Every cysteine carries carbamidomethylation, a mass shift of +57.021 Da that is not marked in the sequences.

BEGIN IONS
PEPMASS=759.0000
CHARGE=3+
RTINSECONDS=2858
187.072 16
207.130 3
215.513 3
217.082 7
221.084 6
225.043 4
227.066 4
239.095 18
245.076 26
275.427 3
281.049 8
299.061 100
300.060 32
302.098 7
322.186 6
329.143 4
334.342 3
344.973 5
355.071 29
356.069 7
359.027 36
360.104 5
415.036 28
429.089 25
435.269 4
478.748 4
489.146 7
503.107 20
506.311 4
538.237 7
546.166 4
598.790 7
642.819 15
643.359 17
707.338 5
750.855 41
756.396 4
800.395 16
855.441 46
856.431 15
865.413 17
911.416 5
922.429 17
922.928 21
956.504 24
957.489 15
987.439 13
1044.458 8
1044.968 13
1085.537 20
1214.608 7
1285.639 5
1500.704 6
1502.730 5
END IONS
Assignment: GEDEDEVSEAQETPDHAIFR at M+1
Confidence in the match: 90%
Runners-up: none
Mods: none
Molecular formula: C94H140N26O40
Calculated monoisotopic mass: 2272.9720 Da
Share of listed intensity explained: 41%
Bond coverage: 15 of 19
Protein: Adipocyte enhancer-binding protein 1 (AEBP1, Q8IUX7)
Position in protein: 794-813
Stretches of unproven order: G1-E2, A10-Q11, P14-D15, F19-R20
What each peak is: 855.441 y7; 750.855 y13²⁺; 956.504 y8; 922.928 y16²⁺+i; 1085.537 y9; 643.359 y5; 922.429 y16²⁺; 800.395 y14²⁺; 187.072 b2; 642.819 y11²⁺; 1044.968 y18²⁺+i; 1044.458 y18²⁺; 489.146 internal-EDED; 598.790 y10-NH3²⁺; 302.098 b3; 322.186 y2; 1500.704 y13; 360.104 internal-DED; 707.338 y12²⁺; 329.143 internal-EAQ; 546.166 b5; 506.311 y4; 435.269 y3; 478.748 y8²⁺

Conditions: Material from Homo sapiens was analysed. Recorded for this sample: material: exosomes (extracellular vesicles) from AML blasts; clinical group: acute myeloid leukemia; method: LC-MS/MS, Q Exactive. Digestion: trypsin. The fragmentation method was HCD.